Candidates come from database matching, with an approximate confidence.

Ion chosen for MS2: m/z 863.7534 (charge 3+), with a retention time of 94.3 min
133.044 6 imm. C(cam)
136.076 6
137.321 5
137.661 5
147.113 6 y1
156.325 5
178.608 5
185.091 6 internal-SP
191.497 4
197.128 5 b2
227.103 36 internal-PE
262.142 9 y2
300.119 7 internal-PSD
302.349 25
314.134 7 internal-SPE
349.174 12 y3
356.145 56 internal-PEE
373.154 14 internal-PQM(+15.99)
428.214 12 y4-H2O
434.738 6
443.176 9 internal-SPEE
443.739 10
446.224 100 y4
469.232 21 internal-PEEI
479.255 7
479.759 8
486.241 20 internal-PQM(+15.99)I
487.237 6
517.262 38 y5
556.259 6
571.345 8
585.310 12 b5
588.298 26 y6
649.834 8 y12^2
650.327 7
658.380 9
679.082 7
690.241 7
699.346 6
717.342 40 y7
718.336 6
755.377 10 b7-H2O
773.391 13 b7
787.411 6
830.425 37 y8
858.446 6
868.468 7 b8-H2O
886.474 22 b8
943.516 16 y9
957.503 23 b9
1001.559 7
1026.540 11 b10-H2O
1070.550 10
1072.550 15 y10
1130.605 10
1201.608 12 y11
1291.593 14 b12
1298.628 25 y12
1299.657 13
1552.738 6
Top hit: VPQM(+15.99)ISTLASC(+57.02)SPEEIIEAAPSDK (98%)
Formula: C109H181N27O41S2
Monoisotopic mass: 2588.2350 Da
Precursor neutral mass: 2588.238 Da

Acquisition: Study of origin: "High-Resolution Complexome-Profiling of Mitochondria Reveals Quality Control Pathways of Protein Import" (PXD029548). Sample origin: Saccharomyces cerevisiae. Experimental condition: material: isolated mitochondria; extract: digitonin-solubilised protein complexes, blue native gel slice; fraction: gel slice 113. enzyme=trypsin. The instrument in this experiment was Orbitrap Exploris 480.